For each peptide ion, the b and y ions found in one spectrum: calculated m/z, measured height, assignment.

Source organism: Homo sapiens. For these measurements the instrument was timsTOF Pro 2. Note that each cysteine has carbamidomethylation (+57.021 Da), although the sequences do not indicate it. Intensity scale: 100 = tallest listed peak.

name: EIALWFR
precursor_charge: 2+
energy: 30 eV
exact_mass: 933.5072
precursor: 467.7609
mz_values: [322.187, 508.267, 621.351, 692.388, 760.403, 805.472]
intensity_values: [17, 21, 22, 100, 10, 27]
annotation: ["y2", "y3", "y4", "y5", "b6", "y6"]

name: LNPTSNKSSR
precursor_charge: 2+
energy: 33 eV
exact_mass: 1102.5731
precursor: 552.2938
mz_values: [426.235, 678.353, 779.401, 876.453, 929.469, 990.496]
intensity_values: [11, 100, 17, 13, 20, 10]
annotation: ["b4", "y6", "y7", "y8", "b9", "y9"]

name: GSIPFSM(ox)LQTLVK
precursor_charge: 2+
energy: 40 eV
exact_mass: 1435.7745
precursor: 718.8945
mz_values: [460.313, 502.266, 588.372, 589.298, 701.456, 736.333, 849.417, 977.476]
intensity_values: [100, 59, 43, 41, 64, 42, 32, 26]
annotation: ["y4", "b5", "y5", "b6", "y6", "b7", "b8", "b9"]

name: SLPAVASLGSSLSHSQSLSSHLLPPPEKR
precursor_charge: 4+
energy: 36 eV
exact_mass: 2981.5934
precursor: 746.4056
mz_values: [369.213, 418.753, 626.351, 723.415, 836.499, 838.460, 950.505, 1094.079, 1122.590, 1173.674]
intensity_values: [47, 67, 74, 65, 43, 60, 25, 100, 78, 16]
annotation: ["b4", "y7^2", "b7", "y6", "y7", "y15^2", "y17^2", "y20^2", "y21^2", "y10"]

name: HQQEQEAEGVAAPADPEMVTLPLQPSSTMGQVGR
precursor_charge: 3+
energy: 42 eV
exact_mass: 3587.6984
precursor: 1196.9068
mz_values: [679.348, 980.407, 1009.450, 1019.494, 1136.497, 1156.075, 1207.534, 1278.571, 1285.613, 1357.689]
intensity_values: [100, 52, 78, 94, 73, 96, 87, 75, 68, 51]
annotation: ["y13^2", "b8", "b19^2", "y10", "b10", "y22^2", "b11", "b12", "b24^2", "y13"]

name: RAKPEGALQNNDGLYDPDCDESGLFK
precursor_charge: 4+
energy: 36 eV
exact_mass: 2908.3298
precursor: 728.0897
mz_values: [276.163, 294.181, 356.240, 582.336, 584.253, 641.766, 676.339, 710.394, 723.298, 732.881, 795.388, 823.478, 871.926, 955.419, 1167.499]
intensity_values: [6, 100, 6, 65, 82, 90, 60, 48, 69, 55, 40, 31, 69, 31, 35]
annotation: ["y5^2", "y2", "b3", "b5", "y10^2", "y11^2", "b13^2", "b7", "y12^2", "b14^2", "y7", "b8", "b16^2", "y8", "y10"]

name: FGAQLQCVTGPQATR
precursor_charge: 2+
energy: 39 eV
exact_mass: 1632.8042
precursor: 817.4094
mz_values: [276.134, 347.204, 404.193, 517.277, 572.315, 629.337, 645.336, 730.384, 805.366, 829.453, 904.435, 989.483, 1117.542, 1230.626]
intensity_values: [41, 36, 22, 25, 63, 29, 32, 100, 32, 44, 5, 5, 23, 31]
annotation: ["b3", "y3", "b4", "b5", "y5", "y6", "b6", "y7", "b7", "y8", "b8", "y9", "y10", "y11"]

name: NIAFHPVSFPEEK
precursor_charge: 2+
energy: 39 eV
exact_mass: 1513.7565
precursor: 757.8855
mz_values: [299.171, 502.251, 779.420, 866.452, 932.472, 1069.531, 1216.600, 1287.637]
intensity_values: [93, 100, 84, 43, 66, 10, 10, 24]
annotation: ["b3", "y4", "b7", "b8", "y8", "y9", "y10", "y11"]

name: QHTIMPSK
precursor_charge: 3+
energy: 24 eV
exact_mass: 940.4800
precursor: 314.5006
mz_values: [234.145, 266.125, 331.198, 367.172, 462.238, 480.257]
intensity_values: [100, 68, 76, 41, 44, 71]
annotation: ["y2", "b2", "y3", "b3", "y4", "b4"]